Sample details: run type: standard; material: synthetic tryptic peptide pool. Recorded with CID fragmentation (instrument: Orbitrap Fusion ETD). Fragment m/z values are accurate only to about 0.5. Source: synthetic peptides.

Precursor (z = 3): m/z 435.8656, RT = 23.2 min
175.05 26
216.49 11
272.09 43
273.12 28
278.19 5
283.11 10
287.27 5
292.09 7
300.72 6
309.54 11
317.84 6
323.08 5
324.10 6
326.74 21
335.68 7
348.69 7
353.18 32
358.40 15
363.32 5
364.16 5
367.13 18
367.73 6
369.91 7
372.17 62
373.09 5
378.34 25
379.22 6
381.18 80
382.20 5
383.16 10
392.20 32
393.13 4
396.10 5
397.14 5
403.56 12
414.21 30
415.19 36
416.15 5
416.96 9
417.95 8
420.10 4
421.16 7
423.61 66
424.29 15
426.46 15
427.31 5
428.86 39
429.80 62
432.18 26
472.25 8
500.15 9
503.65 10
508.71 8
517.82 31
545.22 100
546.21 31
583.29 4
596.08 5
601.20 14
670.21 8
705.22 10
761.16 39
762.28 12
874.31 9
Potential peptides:
* SAHGFTC[+57.0215]IC[+57.0215]PR | 99%
Modified residues: carbamidomethylation on C7 and carbamidomethylation on C9
Elemental formula: C54H84N18O16S2
Share of listed intensity explained: 60%
Neutral mass: 1304.575 Da
What each peak is:
| m/z | ion |
|---|---|
| 545.22 | y4 |
| 381.18 | b7²⁺ |
| 372.17 | b7-H2O²⁺ |
| 429.80 | parent-H2O³⁺ |
| 272.09 | y2 |
| 428.86 | b8-H2O²⁺ |
| 761.16 | b7 |
| 353.18 | y5²⁺ or b4 |
| 517.82 | b9²⁺ |
| 546.21 | y4 13C |
| 414.21 | y3-H2O |
| 175.05 | y1 |
| 432.18 | y3 |
| 601.20 | b6 |
| 762.28 | b7 13C |
| 403.56 | y6²⁺ |
| 216.49 | y3²⁺ |
| 705.22 | y5 |
| 383.16 | y9³⁺ |
| 874.31 | b8 |
| 500.15 | b5 |
| 508.71 | b9-H2O²⁺ |
| 292.09 | b6-H2O²⁺ |
| 583.29 | b6-H2O |